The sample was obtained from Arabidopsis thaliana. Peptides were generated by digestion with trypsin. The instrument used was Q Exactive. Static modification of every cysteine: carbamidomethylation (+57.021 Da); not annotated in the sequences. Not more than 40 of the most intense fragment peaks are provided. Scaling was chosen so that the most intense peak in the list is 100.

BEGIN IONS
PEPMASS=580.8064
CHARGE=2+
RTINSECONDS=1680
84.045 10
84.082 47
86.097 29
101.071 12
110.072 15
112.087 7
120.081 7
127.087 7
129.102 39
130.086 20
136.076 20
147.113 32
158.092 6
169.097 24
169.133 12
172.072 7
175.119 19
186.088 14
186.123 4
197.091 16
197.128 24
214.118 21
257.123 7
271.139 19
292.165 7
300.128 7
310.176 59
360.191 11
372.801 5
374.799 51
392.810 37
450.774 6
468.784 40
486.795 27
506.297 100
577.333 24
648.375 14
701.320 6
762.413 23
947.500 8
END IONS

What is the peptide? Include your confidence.
VNGQNAAPVYK [high, 99%]

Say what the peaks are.
147.113,y1
310.176,y2
506.297,y4
577.333,y5
648.375,y6
762.413,y7
947.500,y9
214.118,b2
271.139,b3
129.102,y1-H2O
130.086,y1-NH3
292.165,y2-H2O
197.091,b2-NH3
186.123,a2
158.092,GQ-CO internal
169.097,AP internal
169.133,PV-CO internal
172.072,NG internal
186.088,GQ internal
197.128,PV internal
257.123,NAA internal
300.128,NGQ internal
360.191,PVY internal
84.045,imm Q-NH3
84.082,imm K-NH3
101.071,imm Q
136.076,imm Y

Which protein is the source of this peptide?
Probable glutathione peroxidase 5 (GPX5, Q9LYB4), residues 109 to 119 (not unique: other genes encoding it, 2).

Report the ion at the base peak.
Ion: y4. m/z: 506.297. Corresponds to the last 4 residues (PVYK), charge 1+.